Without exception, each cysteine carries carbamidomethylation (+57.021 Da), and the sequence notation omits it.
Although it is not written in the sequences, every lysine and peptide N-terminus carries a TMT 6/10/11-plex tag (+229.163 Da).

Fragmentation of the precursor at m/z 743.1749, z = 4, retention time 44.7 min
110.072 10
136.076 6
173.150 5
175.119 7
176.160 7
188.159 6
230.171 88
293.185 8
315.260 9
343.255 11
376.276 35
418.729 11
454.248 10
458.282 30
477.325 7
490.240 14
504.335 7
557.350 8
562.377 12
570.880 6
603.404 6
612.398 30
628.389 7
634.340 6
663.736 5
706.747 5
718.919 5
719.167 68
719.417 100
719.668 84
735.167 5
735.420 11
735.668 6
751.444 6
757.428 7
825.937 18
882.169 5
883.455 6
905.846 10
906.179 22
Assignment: IDVAEEEKYDMEVKVQK - 0.99
PTMs: only the fixed ones | Molecular formula: C121[13C]16H225N25[15N]4O40S | Theoretical neutral mass: 2968.6603 Da | Cleavages seen: 9 of 16 | From protein: Troponin I, fast skeletal muscle (Tnni2, P13412) | Position in protein: 72-88 | Protein's organism: Mus musculus | Measured neutral mass: 2968.670 Da | Order taken from the database: E6-D10, M11-K14
Fragment assignments:
110.072 10 n/a
136.076 6 imm Y
173.150 5 n/a
175.119 7 n/a
176.160 7 n/a
188.159 6 n/a
230.171 88 cleaved tag
293.185 8 n/a
315.260 9 a1
343.255 11 b1
376.276 35 y1
418.729 11 n/a
454.248 10 n/a
458.282 30 b2
477.325 7 n/a
490.240 14 n/a
504.335 7 y2
557.350 8 b3
562.377 12 n/a
570.880 6 n/a
603.404 6 y3
612.398 30 n/a
628.389 7 b4
634.340 6 n/a
663.736 5 n/a
706.747 5 n/a
718.919 5 n/a
719.167 68 n/a
719.417 100 n/a
719.668 84 n/a
735.167 5 n/a
735.420 11 n/a
735.668 6 n/a
751.444 6 n/a
757.428 7 b5
825.937 18 b10^2
882.169 5 n/a
883.455 6 n/a
905.846 10 n/a
906.179 22 n/a

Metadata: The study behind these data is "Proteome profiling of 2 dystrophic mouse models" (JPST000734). Organism of origin: Mus musculus. Sample details: strain: C57BL/6 background; material: tibialis anterior muscle; health: mixed: healthy and Duchenne muscular dystrophy models; time: 16 weeks of age; multiplexed genotypes: wild type, mdx, mdx52 (3 mice each); fraction: IEF fraction 56. Peptides were generated by digestion with trypsin. Run on Q Exactive, fragmented with HCD.